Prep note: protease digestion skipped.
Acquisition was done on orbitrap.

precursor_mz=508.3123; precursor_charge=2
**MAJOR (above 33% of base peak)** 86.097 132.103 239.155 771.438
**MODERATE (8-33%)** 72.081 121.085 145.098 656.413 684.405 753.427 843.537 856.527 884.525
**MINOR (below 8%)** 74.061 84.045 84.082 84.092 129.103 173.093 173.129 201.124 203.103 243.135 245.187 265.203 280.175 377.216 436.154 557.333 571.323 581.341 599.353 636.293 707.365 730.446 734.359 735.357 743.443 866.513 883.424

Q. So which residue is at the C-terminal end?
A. L/I, that is, leucine or isoleucine.

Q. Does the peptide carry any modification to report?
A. No reportable modification.

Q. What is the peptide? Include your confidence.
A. TAIREISLL
Estimated probability: 0.99

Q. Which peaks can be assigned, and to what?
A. y1 = 132.10, y2 = 245.19, y6 = 730.45, y7 = 843.54, b2 = 173.09, b5 = 571.32, b6 = 684.41, b7 = 771.44, b8 = 884.53, b7-H2O = 753.43, b7-H2O++ = 377.22, b8-H2O = 866.51, a1 = 74.06, a2 = 145.10, a6 = 656.41, a7 = 743.44, a8 = 856.53, IS-CO internal = 173.13, IS internal = 201.12, EI internal = 243.14, imm E-H2O = 84.05, imm L/I = 86.10

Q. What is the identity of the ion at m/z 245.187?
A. The peak at m/z 245.187 is the ion y2, which here means the last 2 residues (LL), charge 1+.